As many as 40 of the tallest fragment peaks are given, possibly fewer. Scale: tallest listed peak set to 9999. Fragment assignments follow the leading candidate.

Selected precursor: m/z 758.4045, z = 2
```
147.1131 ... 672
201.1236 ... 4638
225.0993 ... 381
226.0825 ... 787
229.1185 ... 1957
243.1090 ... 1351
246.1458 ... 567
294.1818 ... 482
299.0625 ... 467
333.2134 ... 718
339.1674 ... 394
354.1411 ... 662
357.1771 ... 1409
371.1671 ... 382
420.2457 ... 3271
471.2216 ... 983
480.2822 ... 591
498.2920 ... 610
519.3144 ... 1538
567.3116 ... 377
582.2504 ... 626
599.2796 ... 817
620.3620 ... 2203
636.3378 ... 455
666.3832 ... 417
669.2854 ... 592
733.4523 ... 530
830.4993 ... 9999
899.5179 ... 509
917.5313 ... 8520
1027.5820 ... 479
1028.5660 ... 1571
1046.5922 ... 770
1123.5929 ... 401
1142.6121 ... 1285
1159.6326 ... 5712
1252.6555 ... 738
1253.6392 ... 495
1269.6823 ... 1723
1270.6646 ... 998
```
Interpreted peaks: 147.1131 [y1 +K], 333.2134 [y3 +SV], 420.2457 [y4 +S], 519.3144 [y5 +V], 620.3620 [y6 +T], 733.4523 [y7 +L], 830.4993 [y8 +P], 917.5313 [y9 +S], 1159.6326 [y11 +NQ], 229.1185 [b2 +DL], 357.1771 [b3 +Q], 471.2216 [b4 +N], 599.2796 [b5 +Q], 899.5179 [y9-H2O], 1027.5820 [y10-H2O], 1028.5660 [y10-NH3], 1142.6121 [y11-NH3], 1269.6823 [y12-H2O], 1270.6646 [y12-NH3], 339.1674 [b3-H2O], 582.2504 [b5-NH3], 669.2854 [b6-NH3], 201.1236 [a2], 243.1090 [int QN], 371.1671 [int QNQ], 498.2920 [int PLTVS]
Top hit: DLQNQSPLTVSSVK
Est. probability: 0.99
Molecular formula: C64H110N18O24; Theoretical neutral mass: 1514.7940 Da; Precursor error: +0.3 ppm; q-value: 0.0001; Residues the ladder does not order: D1-L2, S12-V13

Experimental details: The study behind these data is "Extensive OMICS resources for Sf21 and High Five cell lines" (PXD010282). The study's record names Spodoptera frugiperda and Trichoplusia ni. Enzyme: trypsin. Processing: isotope clusters collapsed and converted to charge 1; other peaks left as measured.